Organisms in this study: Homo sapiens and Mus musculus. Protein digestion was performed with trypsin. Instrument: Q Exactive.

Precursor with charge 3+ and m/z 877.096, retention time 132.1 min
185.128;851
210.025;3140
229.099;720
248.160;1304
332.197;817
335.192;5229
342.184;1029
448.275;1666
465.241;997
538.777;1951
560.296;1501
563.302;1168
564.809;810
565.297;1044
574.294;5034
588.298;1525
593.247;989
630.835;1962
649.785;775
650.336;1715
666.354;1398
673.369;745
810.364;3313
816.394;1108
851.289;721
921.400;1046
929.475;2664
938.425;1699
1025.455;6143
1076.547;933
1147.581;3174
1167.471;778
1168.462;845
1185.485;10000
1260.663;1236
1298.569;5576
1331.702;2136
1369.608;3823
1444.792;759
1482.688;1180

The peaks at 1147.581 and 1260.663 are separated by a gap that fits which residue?
The interval measures 113.082 and matches leucine or isoleucine (L/I), residue mass 113.084.

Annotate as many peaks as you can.
1185.485: y10
1025.455: y9
1298.569: y11
335.192: y3
574.294: b10^2
1369.608: y12
810.364: y7
1147.581: b10
929.475: b8
1331.702: b12
630.835: b11^2
538.777: b9^2
650.336: y6
938.425: y8
448.275: y4
588.298: b5
666.354: b12^2
248.160: y2
1260.663: b11
1482.688: y13
563.302: y5
816.394: b7
921.400: y8-NH3
342.184: int PML
465.241: b8^2
593.247: y10^2
1076.547: b9
185.128: int AL
1168.462: y10-NH3
332.197: int LFA
1167.471: y10-H2O
649.785: y11^2
1444.792: b13
673.369: int PMLFAL
229.099: int PM

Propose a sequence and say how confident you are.
TTKQEPMLFALAIC[+57.0215]SQC[+57.0215]SDISTK [secure, 99%]

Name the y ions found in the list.
y2, y3, y4, y5, y6, y7, y8, y9, y10, y11, y12 and y13.

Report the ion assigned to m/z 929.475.
m/z 929.475 represents b8, namely the first 8 residues (TTKQEPML), charge 1+.

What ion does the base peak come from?
The ion at m/z 1185.485 is y10, corresponding to the last 10 residues (CSQCSDISTK), charge 1+.